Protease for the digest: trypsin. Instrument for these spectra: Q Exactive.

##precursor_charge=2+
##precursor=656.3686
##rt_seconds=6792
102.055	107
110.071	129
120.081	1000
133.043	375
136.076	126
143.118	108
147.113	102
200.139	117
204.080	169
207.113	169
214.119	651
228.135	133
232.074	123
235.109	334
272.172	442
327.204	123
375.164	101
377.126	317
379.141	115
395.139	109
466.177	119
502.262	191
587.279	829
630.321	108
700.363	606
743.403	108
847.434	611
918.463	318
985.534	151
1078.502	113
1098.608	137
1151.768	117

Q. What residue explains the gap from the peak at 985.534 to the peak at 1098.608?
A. Spacing 113.074 -> leucine or isoleucine (L/I), residue mass 113.084.

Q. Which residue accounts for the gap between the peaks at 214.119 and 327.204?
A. Peak-to-peak difference 113.085; matches leucine or isoleucine (L/I), residue mass 113.084.

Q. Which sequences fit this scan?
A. VNIELLQGPNSK (confidence 99%)

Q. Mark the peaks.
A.
immonium E	102.055
y1+	147.113
b2+	214.119
b3+	327.204
y5+	502.262
y6+	630.321
y7+	743.403
y9+	985.534
y10+	1098.608
Probable co-eluting peptide: FSC(cam)AFIADEPR, charge 2, m/z 656.80; its peaks: b2+ 235.109, y2+ 272.172, b3+ 395.139, b4+ 466.177, y5+ 587.279, y6+ 700.363, y7+ 847.434, y8+ 918.463, y9+ 1078.502